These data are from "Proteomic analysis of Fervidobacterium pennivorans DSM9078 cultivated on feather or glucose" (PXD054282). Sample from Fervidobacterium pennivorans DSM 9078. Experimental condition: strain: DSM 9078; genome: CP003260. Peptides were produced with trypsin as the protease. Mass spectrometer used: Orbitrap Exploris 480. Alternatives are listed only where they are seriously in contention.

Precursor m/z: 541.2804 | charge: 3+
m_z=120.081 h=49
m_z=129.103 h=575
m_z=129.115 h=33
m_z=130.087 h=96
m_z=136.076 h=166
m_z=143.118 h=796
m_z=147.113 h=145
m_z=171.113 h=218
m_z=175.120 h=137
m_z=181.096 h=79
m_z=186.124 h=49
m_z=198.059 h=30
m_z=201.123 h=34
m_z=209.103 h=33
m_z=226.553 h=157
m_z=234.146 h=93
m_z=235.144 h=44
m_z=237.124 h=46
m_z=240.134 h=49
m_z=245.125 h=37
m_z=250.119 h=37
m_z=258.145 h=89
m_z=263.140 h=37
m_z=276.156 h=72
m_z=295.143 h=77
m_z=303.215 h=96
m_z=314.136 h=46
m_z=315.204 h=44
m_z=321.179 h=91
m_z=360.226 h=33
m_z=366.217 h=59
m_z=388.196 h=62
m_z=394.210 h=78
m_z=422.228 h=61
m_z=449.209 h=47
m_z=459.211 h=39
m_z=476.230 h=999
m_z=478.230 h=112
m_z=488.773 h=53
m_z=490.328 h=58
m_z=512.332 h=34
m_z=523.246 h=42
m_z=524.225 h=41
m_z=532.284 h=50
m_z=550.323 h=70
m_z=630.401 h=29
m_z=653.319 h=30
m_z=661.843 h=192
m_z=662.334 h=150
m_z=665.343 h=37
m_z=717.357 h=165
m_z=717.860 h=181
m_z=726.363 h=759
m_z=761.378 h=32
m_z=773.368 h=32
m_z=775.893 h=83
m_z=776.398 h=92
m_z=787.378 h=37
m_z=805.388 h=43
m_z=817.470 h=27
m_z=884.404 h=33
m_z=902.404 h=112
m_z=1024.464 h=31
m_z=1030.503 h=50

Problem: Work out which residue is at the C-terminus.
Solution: K (lysine).

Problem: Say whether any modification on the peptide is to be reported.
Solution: Yes, namely carbamidomethylation on C4.

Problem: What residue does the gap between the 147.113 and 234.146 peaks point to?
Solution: Peak-to-peak difference 87.033; matches serine (S), residue mass 87.032.

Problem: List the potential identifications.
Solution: AVEC(+57.02)VREIDKTSSK
Confidence in the match: high, 99%

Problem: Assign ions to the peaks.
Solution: 143.118 a2, 726.363 y12(2+), 129.103 y1-H2O, 171.113 b2, 661.843 y11(2+), 717.860 y12-NH3(2+), 717.357 y12-H2O(2+), 147.113 y1, 130.087 y1-NH3, 234.146 y2, 776.398 y13(2+) iso1, 321.179 y3, 775.893 y13(2+), 550.323 y5, 422.228 y4, 532.284 y9(2+), 665.343 y6, 129.115 imm R, 653.319 y11-NH3(2+)

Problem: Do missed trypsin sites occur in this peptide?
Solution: The peptide has 2, after R6 and K10.

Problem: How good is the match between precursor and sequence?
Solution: +3.2 ppm, based on a calculated m/z of 541.2786.

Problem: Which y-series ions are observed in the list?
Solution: y1, y2, y3, y4, y5, y6, y9, y11, y12 and y13.

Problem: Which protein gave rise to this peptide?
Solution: CRISPR type III-B/RAMP module-associated protein Cmr5 (Ferpe_1533, H9UDK8), residues 8 to 21.